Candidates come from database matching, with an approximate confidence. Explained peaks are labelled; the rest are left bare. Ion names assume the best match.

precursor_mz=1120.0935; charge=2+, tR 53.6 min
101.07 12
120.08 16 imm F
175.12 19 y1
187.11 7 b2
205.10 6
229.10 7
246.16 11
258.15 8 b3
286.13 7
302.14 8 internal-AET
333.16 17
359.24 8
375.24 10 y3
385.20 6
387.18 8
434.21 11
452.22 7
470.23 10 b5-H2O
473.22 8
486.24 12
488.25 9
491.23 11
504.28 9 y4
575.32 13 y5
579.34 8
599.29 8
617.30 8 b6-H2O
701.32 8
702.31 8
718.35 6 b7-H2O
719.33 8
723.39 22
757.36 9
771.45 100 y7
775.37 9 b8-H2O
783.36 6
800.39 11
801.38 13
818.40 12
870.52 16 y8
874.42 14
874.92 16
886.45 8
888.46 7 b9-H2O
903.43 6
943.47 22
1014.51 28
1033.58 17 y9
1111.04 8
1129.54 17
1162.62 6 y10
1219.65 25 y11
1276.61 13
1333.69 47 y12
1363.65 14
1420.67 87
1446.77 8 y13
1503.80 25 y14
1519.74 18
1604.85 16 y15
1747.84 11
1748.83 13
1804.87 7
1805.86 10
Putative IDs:
1. SVAETFTGINGEYVPVAETVR [90%]
PTMs: none; Molecular formula: C99H155N25O34; Mass error: +24.8 ppm; Cleavages seen: 15 of 20; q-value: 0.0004; Precursor neutral mass: 2238.172 Da; Residues whose order the peaks leave open: S1-V2, E4-F6, P15-V16, T19-V20

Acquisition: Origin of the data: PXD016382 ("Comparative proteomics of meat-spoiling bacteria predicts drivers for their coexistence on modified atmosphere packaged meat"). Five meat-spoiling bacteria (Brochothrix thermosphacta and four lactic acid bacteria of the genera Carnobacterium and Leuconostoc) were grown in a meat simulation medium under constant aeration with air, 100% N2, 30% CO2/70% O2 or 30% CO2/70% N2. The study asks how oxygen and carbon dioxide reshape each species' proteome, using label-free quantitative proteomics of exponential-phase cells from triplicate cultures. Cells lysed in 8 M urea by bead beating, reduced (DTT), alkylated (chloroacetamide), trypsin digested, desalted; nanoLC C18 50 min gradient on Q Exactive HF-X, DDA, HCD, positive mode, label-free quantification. Experimental condition: material: bacterial cells; medium: meat simulation medium; time: exponential growth phase. enzyme=trypsin. Fragmentation: HCD; instrument: Q Exactive HF-X.